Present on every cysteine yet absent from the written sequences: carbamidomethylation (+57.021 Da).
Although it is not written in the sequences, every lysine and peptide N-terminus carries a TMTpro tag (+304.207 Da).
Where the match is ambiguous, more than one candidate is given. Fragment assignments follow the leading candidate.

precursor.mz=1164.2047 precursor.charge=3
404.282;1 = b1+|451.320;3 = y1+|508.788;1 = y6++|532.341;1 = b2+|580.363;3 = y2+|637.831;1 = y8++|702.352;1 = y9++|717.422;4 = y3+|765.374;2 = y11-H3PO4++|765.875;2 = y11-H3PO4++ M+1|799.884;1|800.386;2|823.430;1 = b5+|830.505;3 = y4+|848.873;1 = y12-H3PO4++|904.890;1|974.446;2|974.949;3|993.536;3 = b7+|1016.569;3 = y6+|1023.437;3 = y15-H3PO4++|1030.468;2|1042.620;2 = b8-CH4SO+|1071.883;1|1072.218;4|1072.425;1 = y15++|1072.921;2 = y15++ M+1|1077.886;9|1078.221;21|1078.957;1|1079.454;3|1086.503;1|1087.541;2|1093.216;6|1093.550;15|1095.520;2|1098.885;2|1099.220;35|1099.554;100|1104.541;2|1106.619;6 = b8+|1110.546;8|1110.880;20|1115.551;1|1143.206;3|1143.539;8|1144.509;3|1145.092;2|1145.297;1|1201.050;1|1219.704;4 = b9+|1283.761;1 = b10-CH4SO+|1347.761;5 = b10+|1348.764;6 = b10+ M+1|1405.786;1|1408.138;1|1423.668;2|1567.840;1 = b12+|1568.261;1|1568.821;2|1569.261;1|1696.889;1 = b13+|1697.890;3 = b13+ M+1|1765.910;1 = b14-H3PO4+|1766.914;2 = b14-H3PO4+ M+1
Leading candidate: VQSGM[Oxidation]GLILQGYES[Phospho]GS[Phospho]EEEGEIHEK (confidence 0.99)
Precursor mass error: +0.4 ppm; Intensity explained: 20%; Order not shown by the fragments: S3-M5, G6-L7, G11-Y12, S14-S16, G20-E21

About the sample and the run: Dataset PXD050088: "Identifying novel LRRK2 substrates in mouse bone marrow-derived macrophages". Sample species: Mus musculus. Recorded for this sample: material: bone marrow-derived macrophages. Digestion enzyme: trypsin. The peptide ions were fragmented by CID; the mass spectrometer was Orbitrap Eclipse.